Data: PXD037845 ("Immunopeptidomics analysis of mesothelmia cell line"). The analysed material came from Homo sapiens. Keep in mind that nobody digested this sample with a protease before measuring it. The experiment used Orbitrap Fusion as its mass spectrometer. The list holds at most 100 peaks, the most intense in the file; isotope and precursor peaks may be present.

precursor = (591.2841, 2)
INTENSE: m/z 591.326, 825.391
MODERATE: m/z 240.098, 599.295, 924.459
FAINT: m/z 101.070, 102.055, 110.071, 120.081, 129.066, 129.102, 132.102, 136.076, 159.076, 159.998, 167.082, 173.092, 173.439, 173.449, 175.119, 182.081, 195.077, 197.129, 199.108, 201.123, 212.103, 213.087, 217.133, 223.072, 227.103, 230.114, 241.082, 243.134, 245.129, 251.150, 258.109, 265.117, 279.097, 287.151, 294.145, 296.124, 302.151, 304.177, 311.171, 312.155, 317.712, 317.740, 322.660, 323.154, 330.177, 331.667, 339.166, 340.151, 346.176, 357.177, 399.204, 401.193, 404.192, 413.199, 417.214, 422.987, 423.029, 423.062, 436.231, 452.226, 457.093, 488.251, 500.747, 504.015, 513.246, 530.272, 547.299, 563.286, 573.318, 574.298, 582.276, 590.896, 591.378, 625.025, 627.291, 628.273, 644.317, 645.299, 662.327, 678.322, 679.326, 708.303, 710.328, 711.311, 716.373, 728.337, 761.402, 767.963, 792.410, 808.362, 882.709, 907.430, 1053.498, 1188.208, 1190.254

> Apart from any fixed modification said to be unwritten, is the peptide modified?
No, there is none to report.

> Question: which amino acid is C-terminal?
That is tyrosine (Y).

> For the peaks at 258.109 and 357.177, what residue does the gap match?
The separation is 99.068, consistent with valine (V) at residue mass 99.068.

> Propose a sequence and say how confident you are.
QEVPEFRNY
Reliability: 0.99

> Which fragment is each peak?
| m/z | ion |
|---|---|
| 825.391 | y6 |
| 599.295 | y4 |
| 924.459 | y7 |
| 240.098 | b2-H2O |
| 728.337 | y5 |
| 258.109 | b2 |
| 413.199 | y6++ |
| 339.166 | b3-H2O |
| 230.114 | a2 |
| 808.362 | y6-NH3 |
| 582.276 | precursor-H2O++ |
| 357.177 | b3 |
| 241.082 | b2-NH3 |
| 227.103 | int(PE) |
| 1053.498 | y8 |
| 530.272 | int(PEFR) |
| 136.076 | Y immonium |
| 500.747 | b8++ |
| 199.108 | int(PE-CO) |
| 340.151 | b3-NH3 |
| 452.226 | y3 |
| 120.081 | F immonium |
| 644.317 | int(PEFRN) |
| 101.070 | a1 |
| 102.055 | E immonium |
| 710.328 | y5-H2O |
| 907.430 | y7-NH3 |
| 296.124 | y2 |
| 279.097 | y2-NH3 |
| 182.081 | y1 |
| 711.311 | y5-NH3 |
| 304.177 | int(FR) |
| 404.192 | y6-H2O++ |
| 197.129 | int(VP) |